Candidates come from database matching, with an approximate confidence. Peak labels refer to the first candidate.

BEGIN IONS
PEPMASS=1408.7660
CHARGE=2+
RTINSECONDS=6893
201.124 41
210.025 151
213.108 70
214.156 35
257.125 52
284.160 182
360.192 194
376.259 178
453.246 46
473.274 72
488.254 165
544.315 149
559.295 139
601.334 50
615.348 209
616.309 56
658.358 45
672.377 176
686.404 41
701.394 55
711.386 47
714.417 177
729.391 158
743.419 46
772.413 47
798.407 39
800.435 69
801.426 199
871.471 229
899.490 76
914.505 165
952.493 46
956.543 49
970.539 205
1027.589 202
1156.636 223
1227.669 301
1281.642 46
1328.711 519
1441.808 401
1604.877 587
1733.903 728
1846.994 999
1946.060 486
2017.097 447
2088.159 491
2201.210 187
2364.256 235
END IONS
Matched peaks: y17 (1846.994), y16 (1733.903), y15 (1604.877), y13 (1328.711), y20 (2088.159), y18 (1946.060), y19 (2017.097), y14 (1441.808), y12 (1227.669), y22 (2364.256), b10 (871.471), y11 (1156.636), int. PVYLAA (615.348), b11 (970.539), y10 (1027.589), y8 (801.426), int. PVY (360.192), y21 (2201.210), y7 (672.377), y9 (914.505), y5 (488.254), b8 (729.391), int. PVYLA (544.315), y6 (559.295), int. PVYL (473.274), b9 (800.435), b7 (616.309), a8 (701.394), b4 (257.125), b8-H2O (711.386), b6 (453.246)
Proposed peptide: GAGAPVYLAAVLEYLTAEILELAGNAAR
Reliability: confident, 99%
Modifications: none
Explained intensity: 86%
Bond coverage: 19 of 27

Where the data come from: The biological source of the sample is Homo sapiens. The sample: material: lung tissue; clinical group: adjacent non-malignant lung tissue; method: nanoLC-MS/MS, Q Exactive Plus, data-dependent, label-free. Fragmented using HCD.